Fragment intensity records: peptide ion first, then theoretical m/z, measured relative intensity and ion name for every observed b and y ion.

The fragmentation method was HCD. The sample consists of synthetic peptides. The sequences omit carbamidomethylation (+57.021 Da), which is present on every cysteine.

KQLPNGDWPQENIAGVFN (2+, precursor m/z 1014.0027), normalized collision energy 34
133.061 28 y1
257.161 9 b2
280.129 100 y2
370.245 53 b3
379.198 4 y3
436.219 6 y4
507.256 7 y5
581.341 6 b5
582.793 6 b10++
620.340 5 y6
647.315 11 b11++
704.336 23 b12++
753.389 28 b7
760.878 17 b13++
796.397 4 b14++
824.908 7 b15++
874.442 4 b16++
939.468 66 b8
1036.521 4 b9
1088.537 4 y10
1164.580 12 b10
1293.622 9 b11
1407.665 6 b12

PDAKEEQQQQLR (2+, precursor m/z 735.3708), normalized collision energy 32
175.119 21 y1
213.087 37 b2
284.124 40 b3
288.203 10 y2
412.219 17 b4
416.262 14 y3
541.262 15 b5
544.320 19 y4
593.812 36 y9++
629.331 77 y10++
670.304 9 b6
672.379 26 y5
686.844 22 y11++
798.363 5 b7
800.437 35 y6
926.421 5 b8
929.480 71 y7
1054.480 3 b9
1058.522 100 y8
1182.539 2 b10
1186.617 19 y9
1257.655 15 y10
1295.623 2 b11
1372.682 7 y11

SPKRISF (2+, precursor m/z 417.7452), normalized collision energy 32
166.086 30 y1
185.092 13 b2
235.148 6 b4++
253.118 11 y2
291.690 16 b5++
325.703 7 y5++
335.206 11 b6++
374.229 100 y6++
469.288 8 b4
522.303 24 y4
582.372 8 b5
650.398 77 y5
747.451 22 y6

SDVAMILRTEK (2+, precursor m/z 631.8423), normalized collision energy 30
147.113 29 y1
203.066 29 b2
276.155 6 y2
302.135 91 b3
373.172 60 b4
377.203 11 y3
445.760 14 y7++
481.279 37 y8++
504.212 23 b5
530.813 69 y9++
533.304 26 y4
588.326 9 y10++
617.296 9 b6
646.388 63 y5
759.472 80 y6
886.482 9 b8
890.513 100 y7
961.550 97 y8
987.529 3 b9
1060.618 11 y9
1116.572 14 b10

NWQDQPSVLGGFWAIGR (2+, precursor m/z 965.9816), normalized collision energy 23
175.119 4 y1
232.140 21 y2
301.130 12 b2
345.224 8 y3
416.262 9 y4
429.188 12 b3
544.215 13 b4
602.341 9 y5
630.348 1 y12++
672.274 33 b5
694.378 2 y13++
749.409 4 y6
769.326 2 b6
806.431 6 y7
815.920 16 y15++
863.452 28 y8
908.960 8 y16++
955.427 8 b8
976.536 28 y9
1068.511 9 b9
1075.605 4 y10
1125.532 2 b10
1162.637 6 y11
1182.554 1 b11
1259.690 100 y12
1329.622 4 b12
1387.748 12 y13
1502.775 19 y14
1515.702 4 b13
1586.739 2 b14
1630.834 7 y15
1699.823 9 b15

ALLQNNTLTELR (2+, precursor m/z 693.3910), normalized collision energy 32
175.119 14 y1
185.128 60 b2
288.203 28 y2
298.213 15 b3
417.246 14 y3
426.271 3 b4
518.293 36 y4
540.314 2 b5
544.788 6 y9++
601.330 5 y10++
631.377 27 y5
654.357 1 b6
732.425 28 y6
846.468 34 y7
960.511 100 y8
1088.569 59 y9
1201.654 22 y10

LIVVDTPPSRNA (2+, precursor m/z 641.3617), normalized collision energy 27
204.098 3 y2
227.175 100 b2
321.172 8 y6++
326.244 58 b3
371.696 4 y7++
425.312 10 b4
540.339 6 b5
544.284 12 y5
742.384 54 y7
857.411 71 y8
956.480 58 y9
1055.548 52 y10

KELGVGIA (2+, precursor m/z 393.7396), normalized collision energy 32
203.139 6 y2
258.145 12 b2
371.229 11 b3
428.250 31 b4
527.319 20 b5
584.340 100 b6
697.424 13 b7

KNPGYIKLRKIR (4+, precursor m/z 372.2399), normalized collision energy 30
175.119 12 y1
243.145 6 b2
288.203 2 y2
309.559 4 y7+++
343.245 27 y5++
363.913 2 y8+++
382.921 3 y9+++
397.219 9 b4
407.293 100 y6++
415.271 79 y10+++
453.286 5 y11+++
463.835 67 y7++
545.366 38 y8++
560.283 8 b5
573.877 76 y9++
599.875 1 b10++
622.404 22 y10++

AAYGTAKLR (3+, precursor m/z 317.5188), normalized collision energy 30
143.081 13 b2
175.119 18 y1
208.653 1 y3++
244.171 7 y4++
288.203 14 y2
294.695 13 y5++
323.206 26 y6++
404.737 16 y7++
416.298 21 y3
440.256 2 y8++
487.335 35 y4
588.383 23 y5
645.404 100 y6
808.468 5 y7

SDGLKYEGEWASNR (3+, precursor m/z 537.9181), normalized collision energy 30
175.119 7 y1
203.066 17 b2
224.119 3 y4++
260.088 10 b3
289.162 5 y2
317.159 9 y5++
373.172 4 b4
376.194 62 y3
447.231 100 y4
501.267 2 b5
583.262 3 b10++
620.291 10 y10++
633.310 56 y5
664.330 5 b6
676.833 1 y11++
705.344 14 y12++
762.353 3 y6
762.857 5 y13++
793.373 8 b7
819.374 10 y7
850.394 13 b8
948.417 8 y8
979.437 33 b9
1111.480 10 y9
1165.516 2 b10

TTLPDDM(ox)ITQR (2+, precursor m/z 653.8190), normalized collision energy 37
175.119 26 y1
203.103 68 b2
303.178 16 y2
404.225 45 y3
496.229 97 y8++
517.309 29 y4
552.771 3 y9++
664.345 23 y5
779.372 45 y6
894.399 65 y7
991.451 100 y8
1104.535 6 y9

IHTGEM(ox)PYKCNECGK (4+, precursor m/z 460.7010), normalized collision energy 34
147.113 52 y1
204.134 37 y2
251.150 72 b2
269.635 8 b5++
343.152 15 b6++
352.198 22 b3
364.165 52 y3
385.836 7 y9+++
409.219 7 b4
448.192 15 y7++
493.208 16 y4
529.723 24 y8++
537.258 7 b9++
538.262 100 b5
578.250 91 y9++
607.250 17 y5
617.273 9 b10++
685.297 6 b6
767.281 52 y6
895.376 38 y7
1058.439 22 y8

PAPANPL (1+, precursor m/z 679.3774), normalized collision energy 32
169.097 40 b2
229.155 49 y2
266.150 15 b3
337.187 39 b4
343.198 32 y3
451.230 76 b5
511.287 100 y5
548.283 6 b6
582.325 12 y6